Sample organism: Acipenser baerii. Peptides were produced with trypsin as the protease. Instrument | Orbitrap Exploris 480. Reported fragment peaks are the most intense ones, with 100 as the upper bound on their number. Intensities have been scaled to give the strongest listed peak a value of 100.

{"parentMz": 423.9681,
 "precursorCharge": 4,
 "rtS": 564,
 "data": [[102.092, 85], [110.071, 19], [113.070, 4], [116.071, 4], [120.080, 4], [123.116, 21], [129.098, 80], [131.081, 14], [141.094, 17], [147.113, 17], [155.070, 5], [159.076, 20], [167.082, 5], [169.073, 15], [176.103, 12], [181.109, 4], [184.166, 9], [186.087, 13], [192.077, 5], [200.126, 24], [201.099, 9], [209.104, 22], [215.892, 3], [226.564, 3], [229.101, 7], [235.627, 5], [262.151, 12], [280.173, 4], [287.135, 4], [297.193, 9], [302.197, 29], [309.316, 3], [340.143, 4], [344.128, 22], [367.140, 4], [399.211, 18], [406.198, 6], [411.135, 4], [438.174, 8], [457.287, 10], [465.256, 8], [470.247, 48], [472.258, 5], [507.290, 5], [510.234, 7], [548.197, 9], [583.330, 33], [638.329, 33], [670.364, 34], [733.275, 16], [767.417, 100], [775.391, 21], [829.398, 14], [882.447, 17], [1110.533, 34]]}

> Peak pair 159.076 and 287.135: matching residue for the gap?
The observed gap, 128.059, agrees with the residue mass of glutamine (Q), 128.059.

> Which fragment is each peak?
262.151 [y2 +SR]; 399.211 [y3 +H]; 470.247 [y4 +A]; 235.627 [y4^2]; 670.364 [y6 +SL]; 767.417 [y7 +P]; 882.447 [y8 +D]; 159.076 [b2 +TG]; 287.135 [b3 +Q]; 1110.533 [b11]; 131.081 [a2]; 297.193 [int(PAK)]; 344.128 [int(PMD)]; 110.071 [imm H]

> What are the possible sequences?
TGQPAKPMDPSLAHSR, 99%

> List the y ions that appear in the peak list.
y2, y3, y4, y6, y7 and y8.